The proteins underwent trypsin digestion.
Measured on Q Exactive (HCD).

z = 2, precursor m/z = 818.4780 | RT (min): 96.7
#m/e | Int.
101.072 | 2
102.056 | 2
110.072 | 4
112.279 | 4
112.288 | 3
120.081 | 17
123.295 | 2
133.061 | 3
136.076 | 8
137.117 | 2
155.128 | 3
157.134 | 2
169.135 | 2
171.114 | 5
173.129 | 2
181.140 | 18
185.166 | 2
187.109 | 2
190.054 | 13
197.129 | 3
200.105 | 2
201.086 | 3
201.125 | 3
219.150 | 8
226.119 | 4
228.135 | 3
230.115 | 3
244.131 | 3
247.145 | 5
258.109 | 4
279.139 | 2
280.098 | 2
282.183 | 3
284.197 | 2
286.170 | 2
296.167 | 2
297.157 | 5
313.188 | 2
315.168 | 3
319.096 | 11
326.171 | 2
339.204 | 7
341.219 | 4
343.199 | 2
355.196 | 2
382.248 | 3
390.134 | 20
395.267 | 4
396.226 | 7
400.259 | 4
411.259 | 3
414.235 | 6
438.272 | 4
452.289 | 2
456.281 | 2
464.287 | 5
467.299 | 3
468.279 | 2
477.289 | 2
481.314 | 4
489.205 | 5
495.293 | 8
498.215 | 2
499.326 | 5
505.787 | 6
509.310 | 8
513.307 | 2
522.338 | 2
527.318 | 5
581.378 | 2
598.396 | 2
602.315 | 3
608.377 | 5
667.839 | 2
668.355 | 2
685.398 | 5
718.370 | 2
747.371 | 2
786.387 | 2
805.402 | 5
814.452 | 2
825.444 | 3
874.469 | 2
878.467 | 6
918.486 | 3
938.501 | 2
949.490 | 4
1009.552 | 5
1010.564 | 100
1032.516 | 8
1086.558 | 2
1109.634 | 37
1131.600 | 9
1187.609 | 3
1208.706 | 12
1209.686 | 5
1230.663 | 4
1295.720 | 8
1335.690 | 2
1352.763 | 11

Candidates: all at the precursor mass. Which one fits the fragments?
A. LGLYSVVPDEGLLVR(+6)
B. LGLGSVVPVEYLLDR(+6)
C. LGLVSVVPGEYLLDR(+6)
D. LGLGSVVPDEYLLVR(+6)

B, sequence LGLGSVVPVEYLLDR(+6).

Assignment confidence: secure
Identified fragments: 181.14: y1, 296.17: y2, 522.34: y4, 685.40: y5, 814.45: y6, 1010.56: y8, 505.79: y8²⁺, 1109.63: y9, 1208.71: y10, 1295.72: y11, 1352.76: y12, 171.11: b2, 284.20: b3, 341.22: b4, 527.32: b6, 279.14: y2-NH3, 509.31: b6-H2O, 608.38: b7-H2O, 1209.69: b12-H2O, 499.33: a6, 169.14: int. VP-CO, 187.11: int. SV, 197.13: int. VP, 226.12: int. GSV-H2O, 228.14: int. GLG, 244.13: int. GSV, 315.17: int. GLGS, 326.17: int. PVE, 343.20: int. GSVV, 395.27: int. VVPV, 102.06: imm E, 136.08: imm Y